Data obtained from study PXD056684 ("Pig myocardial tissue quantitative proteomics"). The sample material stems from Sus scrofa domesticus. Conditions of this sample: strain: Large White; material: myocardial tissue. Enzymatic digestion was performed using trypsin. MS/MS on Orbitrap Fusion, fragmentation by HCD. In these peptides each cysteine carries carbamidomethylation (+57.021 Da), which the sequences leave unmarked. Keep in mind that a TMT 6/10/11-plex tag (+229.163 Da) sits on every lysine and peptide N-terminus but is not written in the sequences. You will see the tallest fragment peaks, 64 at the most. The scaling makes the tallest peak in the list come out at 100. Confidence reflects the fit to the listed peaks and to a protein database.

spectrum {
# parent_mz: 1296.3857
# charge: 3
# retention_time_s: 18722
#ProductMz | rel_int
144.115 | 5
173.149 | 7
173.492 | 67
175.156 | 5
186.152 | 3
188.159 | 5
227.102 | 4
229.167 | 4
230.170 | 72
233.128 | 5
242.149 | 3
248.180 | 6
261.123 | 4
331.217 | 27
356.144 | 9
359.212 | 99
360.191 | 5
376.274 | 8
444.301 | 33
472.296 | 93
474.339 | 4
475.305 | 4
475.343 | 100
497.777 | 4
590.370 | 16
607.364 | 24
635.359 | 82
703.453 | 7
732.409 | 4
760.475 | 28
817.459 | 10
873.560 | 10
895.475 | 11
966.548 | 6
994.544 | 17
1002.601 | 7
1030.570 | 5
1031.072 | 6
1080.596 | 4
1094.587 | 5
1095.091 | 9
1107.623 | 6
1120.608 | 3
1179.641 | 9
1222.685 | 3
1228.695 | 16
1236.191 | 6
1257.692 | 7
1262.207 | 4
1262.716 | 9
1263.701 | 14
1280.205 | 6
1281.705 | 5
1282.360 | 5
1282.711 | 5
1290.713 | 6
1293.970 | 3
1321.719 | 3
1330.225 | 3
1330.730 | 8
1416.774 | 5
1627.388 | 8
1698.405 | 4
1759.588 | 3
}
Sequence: EIYPYVIQELRPTLNELGISTPEELGLDKV, probability 99%
Modified residues: only the fixed ones; Calculated monoisotopic mass: 3886.1385 Da; Precursor error: -0.8 ppm; Share of listed intensity explained: 79%; Bonds covered: 19 of 29; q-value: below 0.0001; Taxon: Sus scrofa; Order not fixed by the main ion series: Q8-E9, L10-R11, P12-E16, L17-G18, S20-T21, P22-E23, K29-V30
Assigned peaks: 227.102 int PE, 230.170 cleaved tag, 233.128 int YP-CO, 242.149 int IQ, 261.123 int YP, 331.217 a1, 356.144 int PEE, 359.212 b1, 360.191 int PYV, 444.301 a2, 472.296 b2, 475.343 y2, 590.370 y3, 607.364 a3, 635.359 b3, 703.453 y4, 732.409 b4, 760.475 y5, 817.459 b11++, 873.560 y6, 895.475 b5, 966.548 a6, 994.544 b6, 1002.601 y7, 1094.587 b16++, 1095.091 b16++ 13C, 1107.623 b7, 1179.641 b18++, 1228.695 y9, 1236.191 b19++, 1262.207 y21++, 1262.716 y21++ 13C, 1290.713 precursor-NH3+++, 1321.719 b21-NH3++, 1330.225 b21++, 1330.730 b21++ 13C, 1416.774 y11, 1698.405 b28-NH3++